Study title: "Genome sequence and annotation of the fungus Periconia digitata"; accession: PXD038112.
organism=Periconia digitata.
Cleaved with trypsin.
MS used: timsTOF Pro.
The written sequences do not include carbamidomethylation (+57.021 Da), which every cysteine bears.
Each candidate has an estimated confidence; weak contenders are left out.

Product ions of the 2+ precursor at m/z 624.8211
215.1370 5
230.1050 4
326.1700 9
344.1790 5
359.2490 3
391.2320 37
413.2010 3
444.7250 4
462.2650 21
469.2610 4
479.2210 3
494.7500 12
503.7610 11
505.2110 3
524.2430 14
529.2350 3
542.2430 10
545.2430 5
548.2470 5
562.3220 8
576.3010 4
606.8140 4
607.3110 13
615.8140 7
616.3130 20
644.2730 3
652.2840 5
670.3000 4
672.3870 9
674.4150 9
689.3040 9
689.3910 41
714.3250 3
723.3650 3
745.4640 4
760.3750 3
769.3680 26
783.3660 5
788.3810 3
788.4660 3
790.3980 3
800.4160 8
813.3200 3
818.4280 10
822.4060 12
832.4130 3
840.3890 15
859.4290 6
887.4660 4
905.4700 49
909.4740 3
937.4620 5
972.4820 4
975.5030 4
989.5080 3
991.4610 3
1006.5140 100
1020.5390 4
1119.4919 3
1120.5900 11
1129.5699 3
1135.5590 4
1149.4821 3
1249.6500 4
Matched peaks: 215.14 a2 | 326.17 b3-H2O | 344.18 b3 | 391.23 y3 | 413.20 b4-H2O | 444.73 y8-NH3 2+ | 462.27 y4 | 494.75 y9-H2O 2+ | 503.76 y9 2+ | 542.24 b5-H2O | 615.81 prec-H2O 2+ | 616.31 prec-NH3 2+ | 670.30 b6-H2O | 689.39 y6 | 769.37 b7-H2O | 800.42 y7-H2O | 818.43 y7 | 887.47 y8-H2O | 905.47 y8 | 937.46 b9-H2O | 1006.51 y9
Hits:
  ELTSEQVAPFK [high, 99%]
Modified residues: none | Elemental formula: C56H89N13O19 | Precursor error: -9.7 ppm | Share of listed intensity explained: 64% | Cleavages seen: 6 of 10 | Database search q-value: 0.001 | Protein: ATP-dependent 6-phosphofructokinase (PDIGIT_LOCUS13410, A0A9W4XTN0) | Protein positions: 143-153